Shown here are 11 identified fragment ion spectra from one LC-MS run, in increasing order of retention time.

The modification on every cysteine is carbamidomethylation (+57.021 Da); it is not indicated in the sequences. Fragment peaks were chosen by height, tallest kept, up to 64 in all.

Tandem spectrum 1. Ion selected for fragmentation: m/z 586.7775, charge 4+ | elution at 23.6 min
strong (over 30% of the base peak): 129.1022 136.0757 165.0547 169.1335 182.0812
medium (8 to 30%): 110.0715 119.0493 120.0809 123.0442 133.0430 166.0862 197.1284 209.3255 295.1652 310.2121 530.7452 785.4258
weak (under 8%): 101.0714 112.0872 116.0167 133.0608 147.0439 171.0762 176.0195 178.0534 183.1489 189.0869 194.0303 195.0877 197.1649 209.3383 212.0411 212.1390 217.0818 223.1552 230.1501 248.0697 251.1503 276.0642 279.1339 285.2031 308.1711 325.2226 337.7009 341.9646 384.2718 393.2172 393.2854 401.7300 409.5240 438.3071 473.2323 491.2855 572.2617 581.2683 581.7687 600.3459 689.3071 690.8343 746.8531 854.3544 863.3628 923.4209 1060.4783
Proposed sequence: RKVSEGQCDTTDSCTKPVIY
Conf.: near certain
Monoisotopic mass: 2343.0835 Da
Protein: GON domain-containing protein (A0A1I8G1P9)
Observed mass: 2343.081 Da
Order taken from the database: R1-K2, S4-E5, G6-Q7, T11-D12, S13-T15, P17-V18
Annotated peaks: imm Q at 101.0714, imm R-NH3 at 112.0872, imm C(cam) at 133.0430, imm Y at 136.0757, y1 at 182.0812, b2 at 285.2031, y2 at 295.1652, int. PVI at 310.2121, int. KPV at 325.2226, b3 at 384.2718, b7++ at 393.2172, int. KPVI at 438.3071, b8++ at 473.2323, y4 at 491.2855, b9++ at 530.7452, b10-H2O++ at 572.2617, b10++ at 581.2683, b10++ isotope at 581.7687, b5 at 600.3459, b12++ at 689.3071, b7 at 785.4258, b15-H2O++ at 854.3544, b15++ at 863.3628, b9 at 1060.4783

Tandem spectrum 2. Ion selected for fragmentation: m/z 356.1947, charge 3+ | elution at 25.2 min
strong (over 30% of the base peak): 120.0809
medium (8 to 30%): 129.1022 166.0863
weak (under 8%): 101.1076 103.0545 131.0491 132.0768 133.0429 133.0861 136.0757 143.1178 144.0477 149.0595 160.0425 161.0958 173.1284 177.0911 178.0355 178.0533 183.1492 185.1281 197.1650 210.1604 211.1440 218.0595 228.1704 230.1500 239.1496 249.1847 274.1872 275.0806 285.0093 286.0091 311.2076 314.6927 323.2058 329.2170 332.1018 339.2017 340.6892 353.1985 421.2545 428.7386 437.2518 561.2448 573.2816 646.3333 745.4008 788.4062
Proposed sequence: KVTKNCGLF
Conf.: very likely
Monoisotopic mass: 1065.5641 Da
Observed mass: 1065.562 Da
Order taken from the database: K1-V2, K4-G7
Annotated peaks: a1 at 101.1076, imm F at 120.0809, imm C(cam) at 133.0429, y1 at 166.0863, b2-H2O at 210.1604, b2-NH3 at 211.1440, int. CG at 218.0595, b2 at 228.1704, int. TK at 230.1500, int. NC at 275.0806, b3-H2O at 311.2076, b3 at 329.2170, int. NCG at 332.1018, b7 at 788.4062

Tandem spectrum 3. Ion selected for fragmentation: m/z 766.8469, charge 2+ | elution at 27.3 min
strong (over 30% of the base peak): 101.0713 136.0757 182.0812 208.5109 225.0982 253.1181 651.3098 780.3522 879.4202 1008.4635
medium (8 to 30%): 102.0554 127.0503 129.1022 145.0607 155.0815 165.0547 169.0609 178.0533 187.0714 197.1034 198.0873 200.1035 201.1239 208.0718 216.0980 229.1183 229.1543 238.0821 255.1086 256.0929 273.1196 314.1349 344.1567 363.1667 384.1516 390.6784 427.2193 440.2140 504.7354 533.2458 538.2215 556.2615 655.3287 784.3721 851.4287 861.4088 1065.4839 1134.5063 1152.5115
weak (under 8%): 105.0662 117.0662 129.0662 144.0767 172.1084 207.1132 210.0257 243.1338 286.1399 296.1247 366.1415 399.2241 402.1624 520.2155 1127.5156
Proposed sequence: SHPSEIEVEGSQAY
Conf.: near certain
Monoisotopic mass: 1531.6791 Da
Observed mass: 1531.679 Da
Order taken from the database: S1-H2, P3-E5
Annotated peaks: imm Q at 101.0713, imm E at 102.0554, int. GS-CO at 117.0662, int. GS-H2O at 127.0503, imm Y at 136.0757, int. GS at 145.0607, int. EG-H2O at 169.0609, int. QA-CO at 172.1084, y1 at 182.0812, int. EG at 187.0714, a2 at 197.1034, int. SQ-H2O at 198.0873, int. QA at 200.1035, int. EV-CO at 201.1239, int. SQ at 216.0980, b2 at 225.0982, int. EV at 229.1183, int. EI at 243.1338, y2 at 253.1181, int. GSQ-H2O at 255.1086, int. GSQ at 273.1196, int. VEG at 286.1399, int. PSE-H2O at 296.1247, int. PSE at 314.1349, int. GSQA at 344.1567, y3-H2O at 363.1667, b7++ at 390.6784, int. EGSQ at 402.1624, int. PSEI at 427.2193, b8++ at 440.2140, b9++ at 504.7354, b5-H2O at 520.2155, b10++ at 533.2458, b5 at 538.2215, int. PSEIE at 556.2615, b6 at 651.3098, int. PSEIEV at 655.3287, b7 at 780.3522, a8 at 851.4287, b8-H2O at 861.4088, b8 at 879.4202, b9 at 1008.4635, b10 at 1065.4839, b11-H2O at 1134.5063, b11 at 1152.5115

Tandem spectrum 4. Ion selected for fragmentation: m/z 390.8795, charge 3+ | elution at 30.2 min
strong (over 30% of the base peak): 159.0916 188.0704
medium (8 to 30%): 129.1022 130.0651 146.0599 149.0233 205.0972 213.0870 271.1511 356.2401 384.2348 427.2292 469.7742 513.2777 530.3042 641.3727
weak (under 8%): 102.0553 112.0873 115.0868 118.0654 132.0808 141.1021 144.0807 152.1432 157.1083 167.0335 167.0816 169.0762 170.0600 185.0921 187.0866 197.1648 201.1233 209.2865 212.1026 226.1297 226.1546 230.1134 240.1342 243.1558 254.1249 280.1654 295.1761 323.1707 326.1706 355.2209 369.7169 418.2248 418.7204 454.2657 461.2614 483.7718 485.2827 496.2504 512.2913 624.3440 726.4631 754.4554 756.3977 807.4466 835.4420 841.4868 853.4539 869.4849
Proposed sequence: RNIEKPDLW
Conf.: near certain
Monoisotopic mass: 1169.6193 Da
Observed mass: 1169.617 Da
Order taken from the database: R1-N2
Annotated peaks: imm E at 102.0553, imm R-NH3 at 112.0873, imm W at 159.0916, y1-H2O at 187.0866, y1 at 205.0972, a2 at 243.1558, b2-NH3 at 254.1249, b2 at 271.1511, int. PDL at 326.1706, a3 at 356.2401, b6++ at 369.7169, b3 at 384.2348, b7-H2O++ at 418.2248, b7-NH3++ at 418.7204, b7++ at 427.2292, int. KPDL at 454.2657, b8++ at 483.7718, a4 at 485.2827, b4-NH3 at 496.2504, b4 at 513.2777, b5-NH3 at 624.3440, b5 at 641.3727, b7-H2O at 835.4420, b7 at 853.4539

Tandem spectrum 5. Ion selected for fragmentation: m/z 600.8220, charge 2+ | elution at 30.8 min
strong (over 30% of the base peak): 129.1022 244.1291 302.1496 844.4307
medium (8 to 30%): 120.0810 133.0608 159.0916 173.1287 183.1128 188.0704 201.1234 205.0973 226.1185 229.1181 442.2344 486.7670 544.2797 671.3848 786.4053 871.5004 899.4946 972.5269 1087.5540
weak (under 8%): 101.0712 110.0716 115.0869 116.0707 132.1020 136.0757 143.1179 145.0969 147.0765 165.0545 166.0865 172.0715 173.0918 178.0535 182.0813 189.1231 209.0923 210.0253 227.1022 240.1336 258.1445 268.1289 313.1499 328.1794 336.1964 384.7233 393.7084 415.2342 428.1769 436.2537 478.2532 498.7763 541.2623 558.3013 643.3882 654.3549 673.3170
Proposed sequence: IDKGTRDLPW
Conf.: near certain
Monoisotopic mass: 1199.6299 Da
Observed mass: 1199.629 Da
Order taken from the database: G4-T5
Annotated peaks: imm W at 159.0916, a2 at 201.1234, y1 at 205.0973, b2 at 229.1181, int. DK at 244.1291, b5++ at 258.1445, y2 at 302.1496, b6++ at 336.1964, b7++ at 393.7084, y3 at 415.2342, y8-NH3++ at 478.2532, y8++ at 486.7670, b9++ at 498.7763, y9++ at 544.2797, a6 at 643.3882, b6-NH3 at 654.3549, b6 at 671.3848, b7 at 786.4053, y7 at 844.4307, a8 at 871.5004, b8 at 899.4946, y8 at 972.5269, y9 at 1087.5540

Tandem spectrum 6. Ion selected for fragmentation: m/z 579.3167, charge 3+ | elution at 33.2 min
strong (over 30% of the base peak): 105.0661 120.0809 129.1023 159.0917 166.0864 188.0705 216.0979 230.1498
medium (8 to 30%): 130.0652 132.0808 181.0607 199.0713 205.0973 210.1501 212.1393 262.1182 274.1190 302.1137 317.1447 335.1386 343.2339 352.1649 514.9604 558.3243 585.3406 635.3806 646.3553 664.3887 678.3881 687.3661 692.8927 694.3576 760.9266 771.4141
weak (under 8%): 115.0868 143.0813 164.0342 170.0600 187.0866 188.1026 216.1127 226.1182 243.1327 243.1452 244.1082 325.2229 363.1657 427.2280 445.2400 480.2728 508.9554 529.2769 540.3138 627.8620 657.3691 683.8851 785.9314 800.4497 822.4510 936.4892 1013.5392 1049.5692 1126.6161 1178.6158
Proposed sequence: SQTKIEINKKVDWF
Conf.: near certain
Monoisotopic mass: 1734.9305 Da
Observed mass: 1734.928 Da
Order taken from the database: S1-Q2, K10-V11
Annotated peaks: imm F at 120.0809, imm W at 159.0917, y1 at 166.0864, a2 at 188.1026, b2-NH3 at 199.0713, int. TK-H2O at 212.1393, b2 at 216.0979, int. TK at 230.1498, int. IE at 243.1327, int. NK at 243.1452, int. DW-CO at 274.1190, int. DW at 302.1137, b3 at 317.1447, int. TKI-H2O at 325.2229, int. TKI at 343.2339, y2 at 352.1649, b4-H2O at 427.2280, b4 at 445.2400, int. KVDW at 529.2769, b5-H2O at 540.3138, b5 at 558.3243, b11++ at 635.3806, y10++ at 646.3553, b12-H2O++ at 683.8851, b6 at 687.3661, b12++ at 692.8927, y5 at 694.3576, y12++ at 760.9266, b13++ at 785.9314, b7 at 800.4497, y6 at 822.4510, y7 at 936.4892, y8 at 1049.5692, y9 at 1178.6158

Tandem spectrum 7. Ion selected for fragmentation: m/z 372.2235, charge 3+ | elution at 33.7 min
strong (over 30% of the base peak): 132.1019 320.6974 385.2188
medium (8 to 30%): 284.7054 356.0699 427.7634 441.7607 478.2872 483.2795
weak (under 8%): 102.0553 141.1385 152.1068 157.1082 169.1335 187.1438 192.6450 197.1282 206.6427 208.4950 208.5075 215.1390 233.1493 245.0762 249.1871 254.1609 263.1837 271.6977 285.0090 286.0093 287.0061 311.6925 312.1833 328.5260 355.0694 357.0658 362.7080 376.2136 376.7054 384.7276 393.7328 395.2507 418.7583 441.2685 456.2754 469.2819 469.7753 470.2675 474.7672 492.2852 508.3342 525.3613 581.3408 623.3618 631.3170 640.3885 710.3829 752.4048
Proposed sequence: RRVLDELTL
Conf.: very likely
Alternative assignments: RRVLDEITL, long shot
These differ only by I and L, which have the same mass.
Monoisotopic mass: 1113.6506 Da
Observed mass: 1113.649 Da
Order taken from the database: none
Annotated peaks (best match): imm E at 102.0553, y1 at 132.1019, b2++ at 157.1082, b3++ at 206.6427, y2-H2O at 215.1390, y2 at 233.1493, int. DE at 245.0762, b4++ at 263.1837, b5-H2O++ at 311.6925, b5-NH3++ at 312.1833, b5++ at 320.6974, b6-H2O++ at 376.2136, b6-NH3++ at 376.7054, b6++ at 385.2188, b3-NH3 at 395.2507, b7++ at 441.7607, b8-H2O++ at 483.2795, b8++ at 492.2852, b4-NH3 at 508.3342, b4 at 525.3613, b5-NH3 at 623.3618, b5 at 640.3885, b6-NH3 at 752.4048

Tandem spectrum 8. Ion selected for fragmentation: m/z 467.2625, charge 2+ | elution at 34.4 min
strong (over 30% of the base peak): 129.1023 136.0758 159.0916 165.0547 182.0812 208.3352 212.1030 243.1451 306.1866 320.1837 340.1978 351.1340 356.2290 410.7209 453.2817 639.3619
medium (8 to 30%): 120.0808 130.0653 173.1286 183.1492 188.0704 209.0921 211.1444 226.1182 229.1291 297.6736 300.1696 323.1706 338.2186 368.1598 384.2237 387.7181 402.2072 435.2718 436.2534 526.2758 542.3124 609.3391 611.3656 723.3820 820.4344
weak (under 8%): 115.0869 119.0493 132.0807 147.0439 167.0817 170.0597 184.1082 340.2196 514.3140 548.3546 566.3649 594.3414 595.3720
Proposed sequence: LPNKIWY
Conf.: near certain
Monoisotopic mass: 932.5120 Da
Observed mass: 932.510 Da
Order taken from the database: none
Annotated peaks: imm Y at 136.0758, imm W at 159.0916, y1 at 182.0812, a2 at 183.1492, int. PN-CO at 184.1082, b2 at 211.1444, int. PN at 212.1030, int. NK at 243.1451, int. IW at 300.1696, int. PNK at 340.1978, int. NKI at 356.2290, y2 at 368.1598, y6-NH3++ at 402.2072, y6++ at 410.7209, b4-H2O at 435.2718, b4-NH3 at 436.2534, b4 at 453.2817, int. NKIW at 542.3124, b5-H2O at 548.3546, b5 at 566.3649, y4 at 609.3391, int. PNKIW at 639.3619, y5 at 723.3820, y6 at 820.4344

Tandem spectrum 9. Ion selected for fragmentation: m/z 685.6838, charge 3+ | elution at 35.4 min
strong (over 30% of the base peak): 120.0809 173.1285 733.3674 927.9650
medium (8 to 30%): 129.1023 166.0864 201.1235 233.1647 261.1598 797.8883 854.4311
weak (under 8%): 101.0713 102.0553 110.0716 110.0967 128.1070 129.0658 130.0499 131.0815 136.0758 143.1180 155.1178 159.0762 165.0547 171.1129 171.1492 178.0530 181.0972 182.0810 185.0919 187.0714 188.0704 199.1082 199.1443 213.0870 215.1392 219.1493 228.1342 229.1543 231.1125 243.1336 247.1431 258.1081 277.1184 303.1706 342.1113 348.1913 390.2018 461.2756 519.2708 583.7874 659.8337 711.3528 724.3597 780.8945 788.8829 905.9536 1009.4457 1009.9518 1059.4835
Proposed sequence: TVFLEPTTEEETRRTVF
Conf.: very likely
Monoisotopic mass: 2054.0320 Da
Observed mass: 2054.030 Da
Order taken from the database: T1-V2, P6-T8, E10-V16
Annotated peaks: imm E at 102.0553, imm F at 120.0809, y1 at 166.0864, int. PT-CO at 171.1129, a2 at 173.1285, int. PT-H2O at 181.0972, int. PT at 199.1082, b2 at 201.1235, int. LE-CO at 215.1392, int. FL-CO at 233.1647, int. LE at 243.1336, y2-H2O at 247.1431, int. FL at 261.1598, b3 at 348.1913, int. FLE at 390.2018, b4 at 461.2756, y8++ at 519.2708, y9++ at 583.7874, y12-H2O++ at 724.3597, y12++ at 733.3674, y13-H2O++ at 788.8829, y13++ at 797.8883, y14++ at 854.4311, y15++ at 927.9650

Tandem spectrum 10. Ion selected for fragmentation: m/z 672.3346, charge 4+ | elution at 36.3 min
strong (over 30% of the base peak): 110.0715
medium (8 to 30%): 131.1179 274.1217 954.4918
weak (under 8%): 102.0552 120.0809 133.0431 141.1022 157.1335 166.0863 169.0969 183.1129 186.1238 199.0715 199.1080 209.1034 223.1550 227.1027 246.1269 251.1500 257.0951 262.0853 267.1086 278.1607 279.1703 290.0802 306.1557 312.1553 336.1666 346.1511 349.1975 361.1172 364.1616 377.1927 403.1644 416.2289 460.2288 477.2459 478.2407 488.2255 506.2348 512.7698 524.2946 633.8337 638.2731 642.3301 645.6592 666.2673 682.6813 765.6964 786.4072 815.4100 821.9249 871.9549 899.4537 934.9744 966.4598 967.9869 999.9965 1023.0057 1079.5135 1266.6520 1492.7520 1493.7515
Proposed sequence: ICEAPAHPAAQRPQFQIEPEHLF
Conf.: very likely
Monoisotopic mass: 2685.3122 Da
Protein: Ig-like domain-containing protein (A0A1I8I158)
Observed mass: 2685.309 Da
Order taken from the database: I1-C2, A4-H7, P8-E18, P19-E20
Annotated peaks: imm E at 102.0552, imm H at 110.0715, imm F at 120.0809, imm C(cam) at 133.0431, int. AP-CO at 141.1022, y1 at 166.0863, int. AP at 169.0969, int. EP-CO at 199.1080, int. AH at 209.1034, int. HL-CO at 223.1550, int. EP at 227.1027, a2 at 246.1269, int. HL at 251.1500, int. CE-CO at 262.0853, int. EH at 267.1086, b2 at 274.1217, y2 at 279.1703, int. CE at 290.0802, int. PAH at 306.1557, int. PEH-H2O at 346.1511, int. CEA at 361.1172, int. PEH at 364.1616, int. APAH at 377.1927, b3 at 403.1644, y3 at 416.2289, int. PEHL at 477.2459, int. PAAQR at 524.2946, y5 at 642.3301, y16++ at 954.4918, b18++ at 1023.0057

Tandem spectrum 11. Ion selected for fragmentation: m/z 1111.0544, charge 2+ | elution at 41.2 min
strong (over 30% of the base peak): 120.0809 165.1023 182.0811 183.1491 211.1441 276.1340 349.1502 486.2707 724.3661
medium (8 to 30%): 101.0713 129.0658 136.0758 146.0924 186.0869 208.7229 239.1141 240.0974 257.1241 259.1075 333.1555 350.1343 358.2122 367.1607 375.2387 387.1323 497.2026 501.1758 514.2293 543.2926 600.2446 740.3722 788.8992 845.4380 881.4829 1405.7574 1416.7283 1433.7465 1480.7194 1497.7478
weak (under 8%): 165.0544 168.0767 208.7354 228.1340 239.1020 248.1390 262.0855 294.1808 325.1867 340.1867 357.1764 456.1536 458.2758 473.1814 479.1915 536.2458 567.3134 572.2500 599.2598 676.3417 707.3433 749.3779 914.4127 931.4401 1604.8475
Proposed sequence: QQM(+15.99)NVGTRPINLEPIFQGY
Conf.: very likely
Monoisotopic mass: 2220.0997 Da
Protein: Keratin, type II cytoskeletal 2 epidermal (KRT2, P35908)
Observed mass: 2220.094 Da
Order taken from the database: M3-V5, G6-R8, P9-E13, P14-I15
Annotated peaks: a1 at 101.0713, imm F at 120.0809, imm Y at 136.0758, y1 at 182.0811, int. PI-CO at 183.1491, int. QG at 186.0869, int. PI at 211.1441, int. IN at 228.1340, y2 at 239.1020, b2-H2O at 239.1141, b2-NH3 at 240.0974, int. FQ-CO at 248.1390, b2 at 257.1241, int. M(+15.99)N at 262.0855, int. FQ at 276.1340, int. PIN at 325.1867, int. FQG at 333.1555, int. LEP at 340.1867, y3-H2O at 349.1502, y3-NH3 at 350.1343, int. NLE at 357.1764, int. PIF at 358.2122, y3 at 367.1607, b3-NH3 at 387.1323, int. PIFQ at 486.2707, y4-NH3 at 497.2026, b4-NH3 at 501.1758, y4 at 514.2293, int. PIFQG at 543.2926, int. PINLE at 567.3134, b5-H2O at 599.2598, b5-NH3 at 600.2446, b12-NH3++ at 676.3417, y6-NH3 at 707.3433, y6 at 724.3661, b13-H2O++ at 740.3722, b13++ at 749.3779, b14-H2O++ at 788.8992, b15-H2O++ at 845.4380, b8-NH3 at 914.4127, b8 at 931.4401, b13-CH4SO at 1433.7465, b13-NH3 at 1480.7194, b13 at 1497.7478, y14 at 1604.8475

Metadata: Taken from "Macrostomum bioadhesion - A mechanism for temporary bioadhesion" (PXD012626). The sample was sourced from Macrostomum lignano. Experimental condition: strain: DV1; material: adhesive footprints. Proteins were digested with chymotrypsin. MS2 spectra: HCD, acquired on Q Exactive.